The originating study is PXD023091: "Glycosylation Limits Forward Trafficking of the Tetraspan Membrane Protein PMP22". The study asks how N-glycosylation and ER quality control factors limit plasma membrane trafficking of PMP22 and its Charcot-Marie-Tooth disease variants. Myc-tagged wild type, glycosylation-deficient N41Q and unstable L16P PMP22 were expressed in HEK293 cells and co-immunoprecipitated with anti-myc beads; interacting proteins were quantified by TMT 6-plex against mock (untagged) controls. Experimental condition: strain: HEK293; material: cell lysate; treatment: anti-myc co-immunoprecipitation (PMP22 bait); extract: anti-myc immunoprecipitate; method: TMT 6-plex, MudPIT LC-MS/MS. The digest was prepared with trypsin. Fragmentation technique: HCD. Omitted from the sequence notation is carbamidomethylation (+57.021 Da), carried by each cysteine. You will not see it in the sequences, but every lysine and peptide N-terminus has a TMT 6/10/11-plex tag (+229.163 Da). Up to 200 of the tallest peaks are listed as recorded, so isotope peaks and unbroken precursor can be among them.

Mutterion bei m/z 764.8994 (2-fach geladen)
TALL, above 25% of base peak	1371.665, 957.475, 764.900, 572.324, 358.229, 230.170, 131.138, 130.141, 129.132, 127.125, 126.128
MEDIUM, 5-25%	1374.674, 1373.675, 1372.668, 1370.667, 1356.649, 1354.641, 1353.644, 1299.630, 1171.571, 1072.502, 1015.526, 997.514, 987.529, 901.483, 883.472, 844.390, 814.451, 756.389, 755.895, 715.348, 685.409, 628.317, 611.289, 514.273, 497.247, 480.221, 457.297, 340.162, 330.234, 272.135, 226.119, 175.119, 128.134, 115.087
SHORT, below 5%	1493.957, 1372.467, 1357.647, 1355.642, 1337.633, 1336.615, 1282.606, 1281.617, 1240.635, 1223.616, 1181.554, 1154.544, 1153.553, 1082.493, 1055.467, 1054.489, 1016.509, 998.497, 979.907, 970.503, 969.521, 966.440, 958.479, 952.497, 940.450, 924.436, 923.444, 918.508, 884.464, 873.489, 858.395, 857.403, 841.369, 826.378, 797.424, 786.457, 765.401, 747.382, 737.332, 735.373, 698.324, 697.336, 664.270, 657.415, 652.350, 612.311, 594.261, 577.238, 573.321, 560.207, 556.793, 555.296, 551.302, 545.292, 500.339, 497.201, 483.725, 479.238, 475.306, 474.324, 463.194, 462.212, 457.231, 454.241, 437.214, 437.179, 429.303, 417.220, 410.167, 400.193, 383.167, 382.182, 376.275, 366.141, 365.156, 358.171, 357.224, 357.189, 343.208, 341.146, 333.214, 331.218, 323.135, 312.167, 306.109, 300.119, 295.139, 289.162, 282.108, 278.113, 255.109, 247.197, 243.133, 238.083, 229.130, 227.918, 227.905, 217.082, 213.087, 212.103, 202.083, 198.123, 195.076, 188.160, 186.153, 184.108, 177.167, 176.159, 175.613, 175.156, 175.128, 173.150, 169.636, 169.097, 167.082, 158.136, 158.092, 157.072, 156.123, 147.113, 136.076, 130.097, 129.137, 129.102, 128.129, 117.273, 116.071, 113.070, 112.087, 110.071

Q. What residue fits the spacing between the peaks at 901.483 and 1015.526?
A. That is a gap of 114.043, so it matches asparagine (N) (residue mass 114.043).

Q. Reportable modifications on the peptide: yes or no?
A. No, there is none to report.

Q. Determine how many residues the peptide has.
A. Length: 11 residues.

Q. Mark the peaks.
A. {"112.09": "imm. R-NH3", "126.13": "reporter ion", "127.13": "reporter ion", "128.13": "reporter ion", "128.13": "reporter ion", "129.13": "reporter ion", "129.14": "reporter ion", "130.14": "reporter ion", "131.14": "reporter ion", "158.09": "y1-NH3", "175.12": "y1", "184.11": "int. NP-CO", "198.12": "int. PQ-CO", "202.08": "int. SN", "212.10": "int. NP", "217.08": "int. ES", "226.12": "int. PQ", "230.17": "intact tag", "243.13": "int. LE", "272.14": "y2-NH3", "289.16": "y2", "330.23": "a1", "340.16": "int. NPQ", "358.23": "b1", "400.19": "y3-NH3", "417.22": "y3", "429.30": "a2", "457.23": "int. VDLE", "457.30": "b2", "479.24": "y8^2", "497.25": "y4-NH3", "514.27": "y4", "555.30": "b3-NH3", "572.32": "b3", "611.29": "y5-NH3", "628.32": "y5", "657.42": "a4", "685.41": "b4", "697.34": "y6-H2O", "698.32": "y6-NH3", "715.35": "y6", "755.90": "precursor-H2O^2", "756.39": "precursor-NH3^2", "764.90": "precursor^2", "765.40": "precursor^2 M+1", "786.46": "a5", "797.42": "b5-NH3", "814.45": "b5", "826.38": "y7-H2O", "844.39": "y7", "873.49": "a6", "883.47": "b6-H2O", "884.46": "b6-NH3", "901.48": "b6", "940.45": "y8-NH3", "957.48": "y8", "958.48": "y8 M+1", "987.53": "a7", "997.51": "b7-H2O", "998.50": "b7-NH3", "1015.53": "b7", "1054.49": "y9-H2O", "1055.47": "y9-NH3", "1072.50": "y9", "1153.55": "y10-H2O", "1154.54": "y10-NH3", "1171.57": "y10", "1223.62": "b9-NH3", "1240.64": "b9"}

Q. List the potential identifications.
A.
1) QVDLESNPQNR (confidence 99%)

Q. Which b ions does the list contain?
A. b1, b2, b3, b4, b5, b6, b7 and b9.

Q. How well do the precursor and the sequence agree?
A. Calculated m/z 764.8995 implies an error of -0.1 ppm.

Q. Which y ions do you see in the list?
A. y1, y2, y3, y4, y5, y6, y7, y8, y9 and y10.

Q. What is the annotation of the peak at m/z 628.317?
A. That's y5 at m/z 628.317, in other words the last 5 residues (NPQNR), charge 1+.